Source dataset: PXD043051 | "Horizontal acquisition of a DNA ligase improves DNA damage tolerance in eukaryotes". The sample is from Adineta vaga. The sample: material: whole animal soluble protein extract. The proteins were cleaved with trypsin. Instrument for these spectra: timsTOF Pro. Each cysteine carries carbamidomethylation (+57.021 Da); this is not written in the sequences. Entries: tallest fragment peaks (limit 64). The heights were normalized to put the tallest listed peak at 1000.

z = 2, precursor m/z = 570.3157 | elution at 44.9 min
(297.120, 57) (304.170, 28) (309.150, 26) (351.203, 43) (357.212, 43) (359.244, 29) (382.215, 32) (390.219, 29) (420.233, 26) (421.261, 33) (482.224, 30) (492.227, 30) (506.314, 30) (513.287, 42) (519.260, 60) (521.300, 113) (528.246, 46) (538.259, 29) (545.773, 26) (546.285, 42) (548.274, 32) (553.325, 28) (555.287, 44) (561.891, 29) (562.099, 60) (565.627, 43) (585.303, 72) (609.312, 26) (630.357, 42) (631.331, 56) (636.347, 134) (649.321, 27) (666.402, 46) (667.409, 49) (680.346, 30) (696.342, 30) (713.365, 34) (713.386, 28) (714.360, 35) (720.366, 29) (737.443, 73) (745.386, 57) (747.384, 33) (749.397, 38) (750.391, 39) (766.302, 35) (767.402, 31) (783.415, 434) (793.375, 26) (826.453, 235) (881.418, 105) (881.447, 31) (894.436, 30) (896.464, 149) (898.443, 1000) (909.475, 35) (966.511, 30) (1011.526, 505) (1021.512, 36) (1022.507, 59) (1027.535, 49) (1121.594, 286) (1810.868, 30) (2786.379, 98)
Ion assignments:
357.212,b3
636.347,y5
783.415,y6
881.418,y7-NH3
898.443,y7
1011.526,y8
Best hit: KIDFNTFVR - firm
PTMs: none | Formula: C53H82N14O14 | Monoisotopic mass: 1138.6135 Da | Error: +2.9 ppm | Explained intensity: 43% | Bonds covered: 4 of 8 | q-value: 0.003 | Stretches of unproven order: N5-R9